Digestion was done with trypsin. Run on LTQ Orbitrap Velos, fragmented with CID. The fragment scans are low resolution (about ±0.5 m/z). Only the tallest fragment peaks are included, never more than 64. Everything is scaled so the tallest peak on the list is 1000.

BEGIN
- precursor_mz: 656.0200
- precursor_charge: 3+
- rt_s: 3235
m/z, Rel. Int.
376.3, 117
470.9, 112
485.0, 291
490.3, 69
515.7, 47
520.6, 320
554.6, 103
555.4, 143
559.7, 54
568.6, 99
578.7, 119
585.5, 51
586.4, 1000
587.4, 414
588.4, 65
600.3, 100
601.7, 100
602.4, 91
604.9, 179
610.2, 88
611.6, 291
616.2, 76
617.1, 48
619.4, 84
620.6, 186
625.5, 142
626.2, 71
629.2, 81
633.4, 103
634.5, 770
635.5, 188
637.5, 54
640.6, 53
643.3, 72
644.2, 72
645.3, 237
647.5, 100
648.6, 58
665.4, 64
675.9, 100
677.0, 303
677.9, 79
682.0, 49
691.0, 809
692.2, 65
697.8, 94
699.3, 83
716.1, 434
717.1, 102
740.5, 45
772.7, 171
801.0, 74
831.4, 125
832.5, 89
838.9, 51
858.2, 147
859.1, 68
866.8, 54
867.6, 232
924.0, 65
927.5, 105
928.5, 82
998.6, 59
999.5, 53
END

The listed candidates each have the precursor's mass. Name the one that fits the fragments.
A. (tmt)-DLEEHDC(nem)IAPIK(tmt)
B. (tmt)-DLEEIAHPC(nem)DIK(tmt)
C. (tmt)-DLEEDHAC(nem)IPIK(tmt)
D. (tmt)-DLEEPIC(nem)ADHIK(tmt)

Answer: C
b and y ion matches: 8 for A, 6 for B, 13 for C and 6 for D.

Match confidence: confident
What each peak is: 376.3 [y1+] | 586.4 [y3+] | 927.5 [y5+] | 998.6 [y6+] | 568.6 [y7++] | 831.4 [b5+] | 485.0 [b6++] | 520.6 [b7++] | 634.5 [b8++] | 691.0 [b9++] | 699.3 [y4+ or b4-NH3+]